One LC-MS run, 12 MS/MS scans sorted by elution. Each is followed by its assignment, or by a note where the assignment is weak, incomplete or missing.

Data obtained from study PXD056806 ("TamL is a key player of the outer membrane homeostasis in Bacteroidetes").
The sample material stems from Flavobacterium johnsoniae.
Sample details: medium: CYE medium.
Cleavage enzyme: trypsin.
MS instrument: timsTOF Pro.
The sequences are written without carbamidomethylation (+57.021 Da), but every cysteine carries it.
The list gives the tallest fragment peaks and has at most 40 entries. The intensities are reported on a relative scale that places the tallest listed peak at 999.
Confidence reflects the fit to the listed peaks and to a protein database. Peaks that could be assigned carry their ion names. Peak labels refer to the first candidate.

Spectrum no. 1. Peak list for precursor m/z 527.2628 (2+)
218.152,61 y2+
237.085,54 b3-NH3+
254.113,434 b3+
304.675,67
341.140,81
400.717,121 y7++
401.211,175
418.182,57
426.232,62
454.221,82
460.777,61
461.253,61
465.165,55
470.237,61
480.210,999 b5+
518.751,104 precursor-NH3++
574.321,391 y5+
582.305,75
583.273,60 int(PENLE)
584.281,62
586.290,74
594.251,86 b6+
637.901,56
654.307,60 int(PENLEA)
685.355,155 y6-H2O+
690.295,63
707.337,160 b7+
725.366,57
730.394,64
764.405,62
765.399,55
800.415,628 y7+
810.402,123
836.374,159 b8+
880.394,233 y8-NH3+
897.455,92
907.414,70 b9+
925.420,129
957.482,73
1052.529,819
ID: GVN(-17.03)PENLEAK
Match confidence: 65%
Not ruled out: n/a

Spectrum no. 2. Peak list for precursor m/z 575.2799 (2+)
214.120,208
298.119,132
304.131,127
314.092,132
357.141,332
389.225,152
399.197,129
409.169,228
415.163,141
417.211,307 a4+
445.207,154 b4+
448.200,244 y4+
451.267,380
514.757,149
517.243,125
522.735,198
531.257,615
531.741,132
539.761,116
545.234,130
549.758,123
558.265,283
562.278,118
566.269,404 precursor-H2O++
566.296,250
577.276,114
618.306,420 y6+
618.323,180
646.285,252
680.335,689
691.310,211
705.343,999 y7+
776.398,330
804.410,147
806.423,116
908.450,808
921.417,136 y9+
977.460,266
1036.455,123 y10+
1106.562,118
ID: IDS(-18.01)FSGIGDEK
Match confidence: 80%
Not ruled out: ID(-18.01)SFSGIGDEK (5%)
The doubt is over which residue is modified.

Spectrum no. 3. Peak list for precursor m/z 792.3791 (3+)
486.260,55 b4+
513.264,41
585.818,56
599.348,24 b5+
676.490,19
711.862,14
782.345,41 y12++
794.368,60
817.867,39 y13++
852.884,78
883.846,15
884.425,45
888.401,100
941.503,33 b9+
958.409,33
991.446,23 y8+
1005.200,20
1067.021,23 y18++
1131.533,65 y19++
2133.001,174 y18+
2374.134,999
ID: IEKDLAAAQ(+0.98)EQWEEDSKNNR
Match confidence: 85%
Not ruled out: n/a
Molecular formula: C99H155N29O39 | Calculated mass: 2374.1037 Da

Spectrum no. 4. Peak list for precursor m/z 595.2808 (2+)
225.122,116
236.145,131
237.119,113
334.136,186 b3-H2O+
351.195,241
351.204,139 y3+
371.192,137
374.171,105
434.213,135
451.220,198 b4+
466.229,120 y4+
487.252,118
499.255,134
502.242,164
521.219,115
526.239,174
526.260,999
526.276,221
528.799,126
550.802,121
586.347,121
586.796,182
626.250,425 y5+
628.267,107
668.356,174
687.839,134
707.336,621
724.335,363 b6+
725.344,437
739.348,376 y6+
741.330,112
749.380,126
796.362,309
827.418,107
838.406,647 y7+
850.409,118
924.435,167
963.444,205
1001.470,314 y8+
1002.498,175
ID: STYVICN(+0.98)GFK
Match confidence: 99%
Not ruled out: n/a
Molecular formula: C53H80N12O17S | Calculated mass: 1188.5485 Da

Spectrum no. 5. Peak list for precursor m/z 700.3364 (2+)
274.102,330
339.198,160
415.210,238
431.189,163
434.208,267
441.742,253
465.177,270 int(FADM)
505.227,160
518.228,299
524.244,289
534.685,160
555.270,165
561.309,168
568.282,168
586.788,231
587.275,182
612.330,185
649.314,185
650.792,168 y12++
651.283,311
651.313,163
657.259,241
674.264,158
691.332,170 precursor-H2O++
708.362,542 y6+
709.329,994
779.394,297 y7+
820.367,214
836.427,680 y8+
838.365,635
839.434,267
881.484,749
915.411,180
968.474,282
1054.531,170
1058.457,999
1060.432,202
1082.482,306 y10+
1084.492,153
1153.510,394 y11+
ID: VFADMGAGFQTQK
Match confidence: 99%
Not ruled out: n/a
Molecular formula: C62H94N16O19S | Calculated mass: 1398.6602 Da | Peptide ends: one end was not made by the enzyme

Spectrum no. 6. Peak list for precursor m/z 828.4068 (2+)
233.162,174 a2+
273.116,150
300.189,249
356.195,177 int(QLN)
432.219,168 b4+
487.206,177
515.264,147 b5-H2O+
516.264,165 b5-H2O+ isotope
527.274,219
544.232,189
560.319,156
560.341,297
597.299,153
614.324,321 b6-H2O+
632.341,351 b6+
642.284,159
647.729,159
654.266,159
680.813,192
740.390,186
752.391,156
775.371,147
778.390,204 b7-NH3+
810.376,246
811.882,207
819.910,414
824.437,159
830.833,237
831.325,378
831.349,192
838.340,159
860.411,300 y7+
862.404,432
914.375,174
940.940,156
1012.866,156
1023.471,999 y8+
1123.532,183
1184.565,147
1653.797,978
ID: FLGNTVYSDQQLNR as its M+1 isotope
Match confidence: 50%
Not ruled out: n/a

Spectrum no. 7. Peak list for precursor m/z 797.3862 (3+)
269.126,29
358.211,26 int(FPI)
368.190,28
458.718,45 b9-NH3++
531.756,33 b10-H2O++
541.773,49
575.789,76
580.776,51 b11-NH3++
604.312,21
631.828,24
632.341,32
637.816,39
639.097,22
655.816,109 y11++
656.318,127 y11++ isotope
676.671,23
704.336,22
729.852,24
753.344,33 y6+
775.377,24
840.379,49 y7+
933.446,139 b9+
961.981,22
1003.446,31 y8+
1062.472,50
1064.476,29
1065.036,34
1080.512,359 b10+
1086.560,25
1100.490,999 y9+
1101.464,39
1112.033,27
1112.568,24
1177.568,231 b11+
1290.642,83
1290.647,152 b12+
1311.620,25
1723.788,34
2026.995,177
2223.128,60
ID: GFTANKNEAFPIPYSEFNN(+0.98)TK
Match confidence: 40%
Not ruled out: GFTANKNEAFPIPYSEFN(+0.98)NTK (40%)
The doubt is over which residue is modified.

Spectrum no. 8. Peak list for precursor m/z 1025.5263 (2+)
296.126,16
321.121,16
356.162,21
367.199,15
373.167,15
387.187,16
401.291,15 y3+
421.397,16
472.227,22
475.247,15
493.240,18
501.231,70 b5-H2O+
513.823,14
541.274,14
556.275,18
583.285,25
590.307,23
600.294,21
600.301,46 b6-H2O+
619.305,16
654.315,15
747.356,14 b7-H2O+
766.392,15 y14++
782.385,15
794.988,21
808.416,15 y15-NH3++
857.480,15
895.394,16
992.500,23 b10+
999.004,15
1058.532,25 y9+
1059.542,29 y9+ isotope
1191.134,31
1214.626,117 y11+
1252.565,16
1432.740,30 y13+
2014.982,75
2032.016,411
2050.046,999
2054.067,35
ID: QTTSTVFAGVDSGFNHLIR
Match confidence: 85%
Not ruled out: n/a
Molecular formula: C90H140N26O29 | Calculated mass: 2049.0280 Da

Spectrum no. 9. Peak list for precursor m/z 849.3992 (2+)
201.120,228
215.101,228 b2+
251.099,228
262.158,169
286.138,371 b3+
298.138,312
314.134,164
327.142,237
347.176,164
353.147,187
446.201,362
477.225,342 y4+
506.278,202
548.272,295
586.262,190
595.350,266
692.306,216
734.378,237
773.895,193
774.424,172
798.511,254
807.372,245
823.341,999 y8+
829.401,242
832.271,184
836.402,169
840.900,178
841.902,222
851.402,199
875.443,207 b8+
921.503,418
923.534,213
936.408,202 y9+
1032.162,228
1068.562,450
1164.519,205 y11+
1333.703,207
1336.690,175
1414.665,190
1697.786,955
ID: N(+0.98)VAFTDILSDGSSENK
Match confidence: 85%
Not ruled out: n/a
Molecular formula: C71H112N18O30 | Calculated mass: 1696.7792 Da

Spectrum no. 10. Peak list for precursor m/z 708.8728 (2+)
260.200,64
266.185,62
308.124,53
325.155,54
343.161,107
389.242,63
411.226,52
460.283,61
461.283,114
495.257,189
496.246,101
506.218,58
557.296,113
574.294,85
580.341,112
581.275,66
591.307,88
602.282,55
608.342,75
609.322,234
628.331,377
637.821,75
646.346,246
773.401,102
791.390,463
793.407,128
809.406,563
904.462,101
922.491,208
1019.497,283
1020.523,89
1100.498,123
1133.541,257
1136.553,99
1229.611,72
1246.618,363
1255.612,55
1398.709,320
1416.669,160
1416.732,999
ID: no peptide assigned

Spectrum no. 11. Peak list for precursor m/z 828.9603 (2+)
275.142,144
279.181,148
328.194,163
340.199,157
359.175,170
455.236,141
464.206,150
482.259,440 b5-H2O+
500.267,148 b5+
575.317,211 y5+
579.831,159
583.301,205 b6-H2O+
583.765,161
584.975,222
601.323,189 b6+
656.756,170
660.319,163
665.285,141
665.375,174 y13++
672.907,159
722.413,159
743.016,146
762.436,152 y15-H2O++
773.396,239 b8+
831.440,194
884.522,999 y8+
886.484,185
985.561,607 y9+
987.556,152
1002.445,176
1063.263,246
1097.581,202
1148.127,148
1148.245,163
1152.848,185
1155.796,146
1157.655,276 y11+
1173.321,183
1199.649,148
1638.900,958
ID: DVITATATPVLQ(+0.98)GITR
Match confidence: 40%
Not ruled out: n/a

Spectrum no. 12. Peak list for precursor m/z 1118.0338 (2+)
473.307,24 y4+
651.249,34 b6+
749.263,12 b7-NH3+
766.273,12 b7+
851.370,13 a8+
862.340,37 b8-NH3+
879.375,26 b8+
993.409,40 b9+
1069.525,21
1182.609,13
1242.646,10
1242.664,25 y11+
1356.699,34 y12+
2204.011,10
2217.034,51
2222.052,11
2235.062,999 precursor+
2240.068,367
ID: YGNNAMDINPEDIESVNVLK
Match confidence: 90%
Not ruled out: n/a
Molecular formula: C95H151N25O35S | Calculated mass: 2234.0525 Da | Peptide ends: one end was not made by the enzyme